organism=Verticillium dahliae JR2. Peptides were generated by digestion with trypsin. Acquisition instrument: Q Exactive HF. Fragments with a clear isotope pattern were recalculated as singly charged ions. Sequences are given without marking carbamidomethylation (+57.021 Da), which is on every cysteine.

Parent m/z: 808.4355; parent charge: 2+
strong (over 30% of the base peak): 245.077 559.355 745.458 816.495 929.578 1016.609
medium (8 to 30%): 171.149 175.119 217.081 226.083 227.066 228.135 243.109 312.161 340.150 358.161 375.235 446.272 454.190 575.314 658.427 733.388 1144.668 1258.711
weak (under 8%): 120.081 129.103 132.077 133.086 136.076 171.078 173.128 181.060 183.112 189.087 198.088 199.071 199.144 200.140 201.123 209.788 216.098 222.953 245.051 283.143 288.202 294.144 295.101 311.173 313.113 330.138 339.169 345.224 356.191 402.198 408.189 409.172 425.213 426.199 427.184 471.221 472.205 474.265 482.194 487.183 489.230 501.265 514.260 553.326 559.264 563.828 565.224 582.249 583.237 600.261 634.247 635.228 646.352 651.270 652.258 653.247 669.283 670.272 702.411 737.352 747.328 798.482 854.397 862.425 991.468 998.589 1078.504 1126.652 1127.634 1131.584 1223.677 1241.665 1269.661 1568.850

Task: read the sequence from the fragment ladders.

The precursor m/z of 808.4355 at charge 2+ translates to a neutral mass of 1614.856 Da.

y-ion series, C-terminus onward, starting at 19.018 (water plus a proton):
y1 175.119: +156.101 = R
y2 288.202: +113.083 = L/I
y3 375.235: +87.033 = S
y4 446.272: +71.037 = A
y5 559.355: +113.083 = L/I
y6 658.427: +99.072 = V
y7 745.458: +87.031 = S
y8 816.495: +71.037 = A
y9 929.578: +113.083 = L/I
y10 1016.609: +87.031 = S
y11 1144.668: +128.059 = Q
y12 1258.711: +114.043 = N
From the final y ion to the whole peptide (MH+): 357.15 = residues not identified by this step

b ladder (N-terminus first), start = proton (1.007):
b2 245.077: +244.070 = a gap that could be D + E, or M(+15.99) + P
b3 358.161: +113.084 = L/I
b4 472.205: +114.044 = N
b5 600.261: +128.056 = Q

From these steps alone: [gap 244.070]LNQSLASVLASLR. L = Leu or Ile.

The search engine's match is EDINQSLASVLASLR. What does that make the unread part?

ED weighs 244.070, for the gap of 244.070.
Total: 1614.858 Da calculated, 1614.856 Da from the precursor.

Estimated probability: 99%
Explained peaks: {"1016.61": "y10", "816.50": "y8", "745.46": "y7", "929.58": "y9", "245.08": "b2", "559.36": "y5", "1144.67": "y11", "446.27": "y4", "1258.71": "y12", "175.12": "y1", "243.11": "NQ internal", "375.24": "y3", "658.43": "y6", "228.14": "IN internal", "454.19": "b4-18", "227.07": "b2-18", "340.15": "b3-18", "358.16": "b3", "217.08": "a2", "582.25": "b5-18", "472.21": "b4", "1127.63": "y11-17", "288.20": "y2", "201.12": "SL internal", "356.19": "INQ internal", "600.26": "b5", "670.27": "b6-17", "669.28": "b6-18", "583.24": "b5-17", "173.13": "SL-28 internal", "216.10": "QS internal", "471.22": "DINQ internal", "183.11": "SL-18 internal", "854.40": "b8-17", "798.48": "y8-18", "1126.65": "y11-18", "198.09": "QS-18 internal", "200.14": "IN-28 internal", "563.83": "y11-18(2+)"}